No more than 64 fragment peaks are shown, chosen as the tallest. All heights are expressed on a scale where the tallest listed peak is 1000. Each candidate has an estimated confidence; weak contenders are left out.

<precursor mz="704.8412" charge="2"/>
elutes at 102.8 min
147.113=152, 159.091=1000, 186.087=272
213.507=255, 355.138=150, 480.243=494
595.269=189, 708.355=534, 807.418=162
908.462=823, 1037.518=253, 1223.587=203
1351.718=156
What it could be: {"ANWETVIDGFEK": "firm"}
Mods: none; Elemental formula: C64H93N15O21; Calculated monoisotopic mass: 1407.6670 Da; Share of listed intensity explained: 91%; Bonds covered: 8 of 11; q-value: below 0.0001; Neutral mass: 1407.668 Da; Order taken from the database: A1-N2, G9-E11
Fragment assignments:
y1: 147.113
Imm-W: 159.091
b2: 186.087
b3-NH3: 355.138
y4: 480.243
y5: 595.269
y6: 708.355
y7: 807.418
y8: 908.462
y9: 1037.518
y10: 1223.587

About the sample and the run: Origin (species): Microbacterium sp. Proteins separated briefly by SDS-PAGE, excised as polyacrylamide bands, trypsin-digested; peptides analysed by nanoLC-MS/MS on a Q Exactive HF with a 180-min gradient. Sample details: strain: Viu2A. Proteolysis was carried out with trypsin. The instrument in this experiment was Q Exactive HF.